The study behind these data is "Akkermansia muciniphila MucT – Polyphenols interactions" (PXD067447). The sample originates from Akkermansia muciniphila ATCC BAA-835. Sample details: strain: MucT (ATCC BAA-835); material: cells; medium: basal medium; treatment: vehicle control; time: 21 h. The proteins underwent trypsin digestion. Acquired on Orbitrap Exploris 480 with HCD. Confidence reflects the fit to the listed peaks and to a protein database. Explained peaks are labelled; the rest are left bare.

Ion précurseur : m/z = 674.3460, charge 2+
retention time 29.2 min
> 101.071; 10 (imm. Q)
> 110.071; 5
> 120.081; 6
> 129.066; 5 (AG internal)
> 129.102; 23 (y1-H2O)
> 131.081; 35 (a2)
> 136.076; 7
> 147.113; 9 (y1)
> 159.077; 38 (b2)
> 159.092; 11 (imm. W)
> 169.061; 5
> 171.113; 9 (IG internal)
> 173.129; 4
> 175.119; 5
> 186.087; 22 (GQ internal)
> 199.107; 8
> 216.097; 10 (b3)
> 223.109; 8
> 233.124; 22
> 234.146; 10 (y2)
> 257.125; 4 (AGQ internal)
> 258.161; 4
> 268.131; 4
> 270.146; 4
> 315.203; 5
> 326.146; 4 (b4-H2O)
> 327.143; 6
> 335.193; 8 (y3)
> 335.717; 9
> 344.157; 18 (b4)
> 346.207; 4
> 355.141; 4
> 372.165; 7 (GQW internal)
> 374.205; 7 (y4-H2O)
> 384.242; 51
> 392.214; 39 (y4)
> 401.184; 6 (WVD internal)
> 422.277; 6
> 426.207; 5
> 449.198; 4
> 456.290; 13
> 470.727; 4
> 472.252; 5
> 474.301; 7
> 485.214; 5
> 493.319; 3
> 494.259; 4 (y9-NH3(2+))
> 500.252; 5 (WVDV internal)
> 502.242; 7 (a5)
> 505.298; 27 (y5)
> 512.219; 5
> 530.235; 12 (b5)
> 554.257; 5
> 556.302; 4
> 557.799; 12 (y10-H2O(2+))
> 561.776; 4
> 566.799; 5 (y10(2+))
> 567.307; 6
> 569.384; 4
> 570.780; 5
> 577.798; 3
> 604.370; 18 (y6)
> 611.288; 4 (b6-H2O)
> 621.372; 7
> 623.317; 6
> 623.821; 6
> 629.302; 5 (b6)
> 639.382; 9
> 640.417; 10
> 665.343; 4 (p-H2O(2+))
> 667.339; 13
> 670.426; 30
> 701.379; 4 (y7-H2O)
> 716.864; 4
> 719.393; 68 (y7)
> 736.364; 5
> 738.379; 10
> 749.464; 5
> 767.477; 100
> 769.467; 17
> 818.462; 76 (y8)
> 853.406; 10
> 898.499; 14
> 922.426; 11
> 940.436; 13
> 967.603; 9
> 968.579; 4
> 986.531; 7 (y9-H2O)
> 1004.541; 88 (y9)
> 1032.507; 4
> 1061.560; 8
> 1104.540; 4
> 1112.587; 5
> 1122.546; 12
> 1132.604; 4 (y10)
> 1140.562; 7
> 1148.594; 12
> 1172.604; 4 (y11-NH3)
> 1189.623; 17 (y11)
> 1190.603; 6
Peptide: SAGQWVDVIGTSK, 0.99
Modifications: none
Elemental formula: C59H94N16O20
Calculated mass: 1346.6830 Da
Error: -4.1 ppm
Matched intensity: 52%
Bonds covered: 11 of 12
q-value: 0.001
Protein: Large ribosomal subunit protein uL3 (rplC, B2UMU0)
Stretches of unproven order: S1-A2